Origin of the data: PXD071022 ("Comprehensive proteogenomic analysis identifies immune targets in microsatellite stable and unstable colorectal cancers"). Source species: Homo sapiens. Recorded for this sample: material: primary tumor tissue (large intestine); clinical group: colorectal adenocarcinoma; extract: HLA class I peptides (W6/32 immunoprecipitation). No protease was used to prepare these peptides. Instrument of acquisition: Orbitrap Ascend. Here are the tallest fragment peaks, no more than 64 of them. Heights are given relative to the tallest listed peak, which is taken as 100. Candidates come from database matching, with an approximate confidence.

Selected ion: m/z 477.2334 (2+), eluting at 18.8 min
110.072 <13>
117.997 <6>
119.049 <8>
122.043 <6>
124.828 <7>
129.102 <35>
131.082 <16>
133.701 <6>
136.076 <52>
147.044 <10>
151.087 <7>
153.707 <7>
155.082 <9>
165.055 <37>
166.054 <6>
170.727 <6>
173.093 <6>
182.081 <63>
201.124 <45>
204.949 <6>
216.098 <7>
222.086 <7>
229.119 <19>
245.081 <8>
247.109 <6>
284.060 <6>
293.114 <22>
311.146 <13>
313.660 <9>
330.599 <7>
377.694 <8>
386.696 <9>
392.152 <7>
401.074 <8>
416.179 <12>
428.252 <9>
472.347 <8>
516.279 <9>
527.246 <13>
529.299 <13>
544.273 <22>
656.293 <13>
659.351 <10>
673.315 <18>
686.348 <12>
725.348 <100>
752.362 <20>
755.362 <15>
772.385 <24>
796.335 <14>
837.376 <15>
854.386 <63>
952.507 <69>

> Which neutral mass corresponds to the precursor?
952.452 Da = 2 × (m/z − 1.00728).

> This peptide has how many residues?
8 residues.

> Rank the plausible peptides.
1. VEKATNEY (99%)

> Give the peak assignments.
imm Y (136.076), internal AT-H2O (155.082), internal AT (173.093), y1 (182.081), a2 (201.124), internal TN (216.098), b2 (229.119), y2-H2O (293.114), b6-NH3++ (313.660), b7-H2O++ (377.694), b7++ (386.696), internal ATNE (416.179), b4 (428.252), b5 (529.299), y6 (725.348), b7-NH3 (755.362), b7 (772.385), y7 (854.386)

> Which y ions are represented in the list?
y1, y6 and y7.

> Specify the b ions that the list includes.
b2, b4, b5 and b7.

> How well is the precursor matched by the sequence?
Calculated m/z: 477.2324; error: +2.2 ppm.